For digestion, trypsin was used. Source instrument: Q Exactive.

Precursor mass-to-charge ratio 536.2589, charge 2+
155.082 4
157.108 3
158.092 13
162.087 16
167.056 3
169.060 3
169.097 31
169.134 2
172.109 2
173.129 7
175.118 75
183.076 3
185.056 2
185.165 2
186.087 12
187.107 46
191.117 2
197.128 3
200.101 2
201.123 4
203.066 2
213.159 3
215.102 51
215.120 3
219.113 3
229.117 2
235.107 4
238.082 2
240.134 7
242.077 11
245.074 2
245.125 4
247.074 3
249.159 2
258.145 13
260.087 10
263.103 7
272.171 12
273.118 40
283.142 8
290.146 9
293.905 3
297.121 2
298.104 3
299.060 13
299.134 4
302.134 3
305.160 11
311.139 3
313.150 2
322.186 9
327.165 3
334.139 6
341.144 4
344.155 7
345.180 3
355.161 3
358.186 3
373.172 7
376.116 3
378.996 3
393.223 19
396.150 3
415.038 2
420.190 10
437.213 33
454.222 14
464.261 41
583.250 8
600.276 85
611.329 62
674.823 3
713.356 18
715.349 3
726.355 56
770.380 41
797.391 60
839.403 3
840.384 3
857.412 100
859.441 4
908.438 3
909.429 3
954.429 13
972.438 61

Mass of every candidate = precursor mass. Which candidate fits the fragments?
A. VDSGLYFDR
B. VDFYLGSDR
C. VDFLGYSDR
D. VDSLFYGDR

VDSGLYFDR, candidate A. b and y ions matched to peaks: 10 for A, 5 for B, 6 for C and 7 for D.

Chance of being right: 0.99
Interpreted peaks:
y1-H2O 157.108
y1-NH3 158.092
y1 175.118
internal DS-H2O 185.056
a2 187.107
internal DS 203.066
b2 215.102
internal FD-CO 235.107
internal SGL-H2O 240.134
internal DSG-H2O 242.077
internal SGL 258.145
internal DSG 260.087
internal FD 263.103
y2-NH3 273.118
internal YF-CO 283.142
y2 290.146
b3 302.134
internal YF 311.139
b4-H2O 341.144
internal DSGL 373.172
y3-NH3 420.190
y3 437.213
y4-NH3 583.250
y4 600.276
y5 713.356
y6 770.380
y7-H2O 839.403
y7-NH3 840.384
y7 857.412
y8-H2O 954.429
y8 972.438
Likely co-fragmented peptide: SGQADFAAFR [z=2] - y2 322.186, b4 344.155, y3 393.223, y4 464.261, y5 611.329, y6 726.355, y7 797.391